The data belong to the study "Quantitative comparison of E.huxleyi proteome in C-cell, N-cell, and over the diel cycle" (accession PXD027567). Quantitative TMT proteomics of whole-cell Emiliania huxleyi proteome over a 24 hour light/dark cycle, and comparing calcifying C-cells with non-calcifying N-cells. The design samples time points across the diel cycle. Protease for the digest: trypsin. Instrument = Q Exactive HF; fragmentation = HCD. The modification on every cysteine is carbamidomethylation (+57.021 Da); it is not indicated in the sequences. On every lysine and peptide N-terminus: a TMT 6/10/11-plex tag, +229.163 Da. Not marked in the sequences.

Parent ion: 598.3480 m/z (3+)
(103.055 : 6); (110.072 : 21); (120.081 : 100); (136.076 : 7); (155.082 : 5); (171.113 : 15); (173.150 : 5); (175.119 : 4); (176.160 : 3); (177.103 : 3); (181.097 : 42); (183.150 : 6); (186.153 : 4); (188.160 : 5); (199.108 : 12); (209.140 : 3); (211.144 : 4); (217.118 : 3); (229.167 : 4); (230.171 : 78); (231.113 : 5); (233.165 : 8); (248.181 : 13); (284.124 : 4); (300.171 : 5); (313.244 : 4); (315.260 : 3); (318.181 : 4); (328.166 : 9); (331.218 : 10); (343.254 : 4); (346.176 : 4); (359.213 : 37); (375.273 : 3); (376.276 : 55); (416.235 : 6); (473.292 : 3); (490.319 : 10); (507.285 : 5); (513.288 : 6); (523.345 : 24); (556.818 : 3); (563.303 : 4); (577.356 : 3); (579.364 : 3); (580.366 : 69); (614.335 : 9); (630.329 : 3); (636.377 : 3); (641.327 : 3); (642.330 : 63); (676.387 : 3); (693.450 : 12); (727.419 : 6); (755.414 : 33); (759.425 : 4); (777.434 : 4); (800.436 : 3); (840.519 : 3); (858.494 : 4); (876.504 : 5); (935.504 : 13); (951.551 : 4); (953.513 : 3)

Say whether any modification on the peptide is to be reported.
No modifications to list.

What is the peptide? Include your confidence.
1) EPGEIPTFLGFK (99%)

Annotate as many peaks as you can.
m/z 376.28: y1
m/z 523.35: y2
m/z 580.37: y3
m/z 693.45: y4
m/z 840.52: y5
m/z 359.21: b1
m/z 513.29: b3
m/z 642.33: b4
m/z 755.41: b5
m/z 953.51: b7
m/z 935.50: b7-H2O
m/z 331.22: a1
m/z 614.34: a4
m/z 727.42: a5
m/z 155.08: int PG
m/z 171.11: int LG
m/z 181.10: int PT-H2O
m/z 183.15: int IP-CO
m/z 199.11: int PT
m/z 211.14: int IP
m/z 284.12: int PGE
m/z 318.18: int FLG
m/z 328.17: int PTF-H2O
m/z 346.18: int PTF
m/z 120.08: imm(F)
m/z 230.17: intact tag

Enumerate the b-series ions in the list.
b1, b3, b4, b5 and b7.

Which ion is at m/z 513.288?
m/z 513.288 is identified as b3, representing the first 3 residues (EPG), charge 1+.